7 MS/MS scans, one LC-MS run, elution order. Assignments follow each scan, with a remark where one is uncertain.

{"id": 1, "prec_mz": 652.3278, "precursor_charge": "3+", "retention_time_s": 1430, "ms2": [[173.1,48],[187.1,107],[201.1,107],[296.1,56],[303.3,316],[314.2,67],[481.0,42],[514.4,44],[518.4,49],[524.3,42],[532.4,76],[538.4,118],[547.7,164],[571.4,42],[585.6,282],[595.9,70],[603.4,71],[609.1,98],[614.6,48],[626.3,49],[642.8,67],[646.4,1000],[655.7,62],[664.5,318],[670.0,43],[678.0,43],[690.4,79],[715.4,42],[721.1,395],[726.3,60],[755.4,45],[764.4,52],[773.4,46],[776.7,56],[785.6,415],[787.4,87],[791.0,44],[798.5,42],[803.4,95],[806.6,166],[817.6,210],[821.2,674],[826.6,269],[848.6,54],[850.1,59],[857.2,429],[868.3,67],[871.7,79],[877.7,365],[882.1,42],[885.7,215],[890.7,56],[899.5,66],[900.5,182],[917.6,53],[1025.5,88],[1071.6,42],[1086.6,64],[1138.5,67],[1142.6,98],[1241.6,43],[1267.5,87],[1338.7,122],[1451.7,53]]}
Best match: EALAELHDEGTVDRDKR at M+1 [99%]
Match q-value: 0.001
Identified fragments: a2 173.1, b2 201.1, b3-H2O 296.1, y2 303.3, b3 314.2, b5 514.4, y9^2 538.4, y14^3 547.7, y15^3 585.6, y10^2 595.9, y16^3 609.1, prec-H2O^3 646.4, y11^2 664.5, y12^2 721.1, b7 764.4, y13^2 785.6, b15-H2O^2 817.6, y14^2 821.2, b15^2 826.6, y15^2 877.7, b16^2 890.7

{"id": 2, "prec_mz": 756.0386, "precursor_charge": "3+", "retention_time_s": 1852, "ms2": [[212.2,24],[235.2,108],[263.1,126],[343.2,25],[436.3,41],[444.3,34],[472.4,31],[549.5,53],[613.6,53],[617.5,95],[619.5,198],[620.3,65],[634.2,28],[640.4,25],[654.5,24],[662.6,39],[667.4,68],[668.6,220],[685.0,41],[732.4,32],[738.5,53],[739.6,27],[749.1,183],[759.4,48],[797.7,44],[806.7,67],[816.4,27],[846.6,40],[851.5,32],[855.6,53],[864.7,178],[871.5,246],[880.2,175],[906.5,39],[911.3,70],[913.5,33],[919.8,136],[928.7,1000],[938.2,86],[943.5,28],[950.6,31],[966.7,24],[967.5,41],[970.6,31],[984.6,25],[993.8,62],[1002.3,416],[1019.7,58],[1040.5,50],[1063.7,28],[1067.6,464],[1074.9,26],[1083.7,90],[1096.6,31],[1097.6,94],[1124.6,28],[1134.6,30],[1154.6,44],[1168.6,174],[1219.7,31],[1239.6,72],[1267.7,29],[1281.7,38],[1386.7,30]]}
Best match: VYFPFDGRGEPGPNDSGLGRK at M+1 [99%]
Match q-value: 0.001
Identified fragments: a2 235.2, b2 263.1, y3-NH3 343.2, y9^2 472.4, y11^2 549.5, y6 617.5, y18^3 619.5, b5 654.5, y19^3 668.6, y7 732.4, y15^2 749.1, y16^2 806.7, y8 846.6, y17^2 880.2, y18-H2O^2 919.8, y18^2 928.7, y9 943.5, y19^2 1002.3, y20^2 1083.7, y11 1097.6, b10 1168.6

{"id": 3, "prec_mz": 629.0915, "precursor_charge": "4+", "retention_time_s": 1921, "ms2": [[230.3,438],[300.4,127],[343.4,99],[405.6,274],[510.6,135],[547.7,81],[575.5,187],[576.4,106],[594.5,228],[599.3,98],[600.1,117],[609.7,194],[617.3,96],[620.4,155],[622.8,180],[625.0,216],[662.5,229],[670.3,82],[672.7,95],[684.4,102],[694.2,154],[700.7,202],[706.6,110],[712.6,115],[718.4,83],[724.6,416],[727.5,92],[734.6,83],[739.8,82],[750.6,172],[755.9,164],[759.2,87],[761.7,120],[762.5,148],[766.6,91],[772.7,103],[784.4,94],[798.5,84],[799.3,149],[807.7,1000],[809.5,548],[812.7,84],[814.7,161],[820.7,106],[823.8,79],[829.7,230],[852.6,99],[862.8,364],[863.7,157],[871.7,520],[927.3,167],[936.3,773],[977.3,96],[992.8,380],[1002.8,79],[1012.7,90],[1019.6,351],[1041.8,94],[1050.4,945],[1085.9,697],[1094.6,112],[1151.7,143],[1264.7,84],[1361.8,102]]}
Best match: TQIADLEQPIRVEPLPHAEVEK at M+1 [99%]
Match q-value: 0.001
Identified fragments: b2 230.3, b3 343.4, y7^2 405.6, y9^2 510.6, y5 575.5, y18^3 700.7, y6 712.6, y13^2 759.2, y14^2 807.7, y7 809.5, b15^2 852.6, y15-H2O^2 862.8, y15^2 871.7, y16^2 936.3, y17^2 992.8, y9-NH3 1002.8, y9 1019.6, y18^2 1050.4, y19^2 1085.9

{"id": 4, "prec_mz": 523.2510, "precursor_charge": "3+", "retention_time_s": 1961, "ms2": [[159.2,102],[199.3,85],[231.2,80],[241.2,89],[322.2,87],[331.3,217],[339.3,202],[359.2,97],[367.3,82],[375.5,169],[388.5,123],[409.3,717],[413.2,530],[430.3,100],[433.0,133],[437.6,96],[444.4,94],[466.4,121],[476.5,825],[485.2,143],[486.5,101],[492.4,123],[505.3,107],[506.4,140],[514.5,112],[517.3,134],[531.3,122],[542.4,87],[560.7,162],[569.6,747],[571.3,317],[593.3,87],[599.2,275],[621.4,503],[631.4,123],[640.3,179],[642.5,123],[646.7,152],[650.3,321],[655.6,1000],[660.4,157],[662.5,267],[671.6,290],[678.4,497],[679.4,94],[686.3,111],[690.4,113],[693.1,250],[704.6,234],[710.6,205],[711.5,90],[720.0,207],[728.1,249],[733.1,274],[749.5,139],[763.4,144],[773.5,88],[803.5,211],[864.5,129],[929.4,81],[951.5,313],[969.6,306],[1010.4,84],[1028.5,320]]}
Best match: EED[Carbamidomethyl]WSDKVLSFR [85%]
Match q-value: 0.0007
Identified fragments: immonium W 159.2, a2 231.2, b2-H2O 241.2, y2 322.2, y6^2 375.5, y3 409.3, b3-H2O 413.2, y7^2 433.0, y8^2 476.5, y4-NH3 505.3, y9^2 569.6, b9-H2O^2 571.3, b4-H2O 599.2, y5 621.4, y10^2 655.6, b5-H2O 686.3, y11^2 720.0, y6 749.5, y7 864.5, y8 951.5

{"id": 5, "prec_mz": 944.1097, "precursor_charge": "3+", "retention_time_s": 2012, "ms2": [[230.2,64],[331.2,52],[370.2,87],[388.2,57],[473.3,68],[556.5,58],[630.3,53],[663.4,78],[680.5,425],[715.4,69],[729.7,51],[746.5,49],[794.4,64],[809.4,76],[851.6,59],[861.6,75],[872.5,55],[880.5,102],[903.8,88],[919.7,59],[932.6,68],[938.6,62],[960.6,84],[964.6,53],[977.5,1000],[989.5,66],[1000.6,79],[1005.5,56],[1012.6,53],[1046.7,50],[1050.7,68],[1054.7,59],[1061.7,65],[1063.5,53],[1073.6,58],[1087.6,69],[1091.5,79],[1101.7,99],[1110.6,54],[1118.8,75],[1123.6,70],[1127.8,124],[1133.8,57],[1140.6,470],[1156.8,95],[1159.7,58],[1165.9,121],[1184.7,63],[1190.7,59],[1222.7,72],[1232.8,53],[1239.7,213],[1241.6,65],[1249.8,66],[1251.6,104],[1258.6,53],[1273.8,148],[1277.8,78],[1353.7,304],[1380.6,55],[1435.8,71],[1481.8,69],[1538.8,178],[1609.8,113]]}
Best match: D[Carbamidomethyl]GTGIETFDDLAGKNVYPAEPGYSTR [40%] or [Carbamidomethyl]-DGTGIETFDDLAGKNVYPAEPGYSTR [35%]
Identified fragments for the first candidate: b2 230.2, b3 331.2, b4-H2O 370.2, b4 388.2, a5 473.3, b6 630.3, y6-NH3 663.4, y6 680.5, y7 809.4, y8 880.5, y17^2 919.7, y9-NH3 960.6, y9 977.5, y19^2 1050.7, y10-NH3 1123.6, y10 1140.6, y21-H2O^2 1156.8, y21^2 1165.9, y11 1239.7, y12 1353.7, y13 1481.8, y14 1538.8, y15 1609.8

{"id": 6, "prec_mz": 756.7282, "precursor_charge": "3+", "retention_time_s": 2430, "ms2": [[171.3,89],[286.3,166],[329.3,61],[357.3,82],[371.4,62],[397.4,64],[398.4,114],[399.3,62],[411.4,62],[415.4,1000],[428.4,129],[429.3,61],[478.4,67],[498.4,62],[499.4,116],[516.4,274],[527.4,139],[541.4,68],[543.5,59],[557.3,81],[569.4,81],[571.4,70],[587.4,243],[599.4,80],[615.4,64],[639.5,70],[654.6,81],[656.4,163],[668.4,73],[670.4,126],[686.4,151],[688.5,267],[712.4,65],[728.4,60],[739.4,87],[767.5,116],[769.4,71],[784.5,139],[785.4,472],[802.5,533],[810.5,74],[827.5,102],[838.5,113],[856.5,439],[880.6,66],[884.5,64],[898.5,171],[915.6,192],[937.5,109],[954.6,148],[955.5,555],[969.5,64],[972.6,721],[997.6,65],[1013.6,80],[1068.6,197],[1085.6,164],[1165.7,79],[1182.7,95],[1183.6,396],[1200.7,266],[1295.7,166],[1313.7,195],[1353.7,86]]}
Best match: unidentified

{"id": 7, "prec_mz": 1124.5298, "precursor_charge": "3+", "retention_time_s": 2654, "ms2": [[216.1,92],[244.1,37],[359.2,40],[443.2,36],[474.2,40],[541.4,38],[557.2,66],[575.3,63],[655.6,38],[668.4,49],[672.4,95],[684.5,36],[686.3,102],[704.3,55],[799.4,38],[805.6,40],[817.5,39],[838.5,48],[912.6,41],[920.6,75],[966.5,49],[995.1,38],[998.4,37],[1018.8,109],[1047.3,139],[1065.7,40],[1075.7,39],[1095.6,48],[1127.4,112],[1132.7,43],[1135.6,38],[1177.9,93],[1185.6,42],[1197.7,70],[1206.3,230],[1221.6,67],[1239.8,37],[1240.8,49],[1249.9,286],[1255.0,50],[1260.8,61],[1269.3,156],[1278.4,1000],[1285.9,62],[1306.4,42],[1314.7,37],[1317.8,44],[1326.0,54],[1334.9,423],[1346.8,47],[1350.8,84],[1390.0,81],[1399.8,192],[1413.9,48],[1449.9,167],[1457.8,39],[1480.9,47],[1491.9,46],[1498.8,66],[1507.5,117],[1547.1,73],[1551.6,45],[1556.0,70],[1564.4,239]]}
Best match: [Carbamidomethyl]-SVDDTEIGSGTC[Carbamidomethyl]GPVTEELQSAFFDLVERR [65%]
Identified fragments: a2 216.1, b2 244.1, b3 359.2, y3-NH3 443.2, b4 474.2, b5-H2O 557.2, b5 575.3, y5 672.4, y11^2 684.5, b6-H2O 686.3, b6 704.3, b7-H2O 799.4, y13^2 805.6, y15^2 920.6, y17^2 1018.8, y18^2 1047.3, y19^2 1127.4, y9-NH3 1135.6, y20^2 1177.9, y21^2 1206.3, y10-H2O 1221.6, y10 1239.8, y22^2 1249.9, y23-H2O^2 1269.3, y23^2 1278.4, y24^2 1334.9, b25^2 or y11-NH3 1350.8, y26^2 1449.9, y12 1480.9, y27^2 1507.5

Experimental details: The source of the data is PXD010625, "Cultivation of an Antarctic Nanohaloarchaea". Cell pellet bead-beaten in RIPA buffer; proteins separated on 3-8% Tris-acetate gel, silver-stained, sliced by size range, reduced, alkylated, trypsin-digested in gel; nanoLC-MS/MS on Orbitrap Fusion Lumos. The sample: run type: fraction series; organism: Candidatus Nanohaloarchaeum antarcticus with Halorubrum lacusprofundi (enrichment co-culture); material: cells (whole cell protein extract); extract: SDS-PAGE gel slice, in-gel trypsin digest; fraction: gel slice below 52 kDa. Protease for the digest: trypsin. The instrument was Orbitrap Fusion Lumos. Fragment tolerance: 0.5 m/z.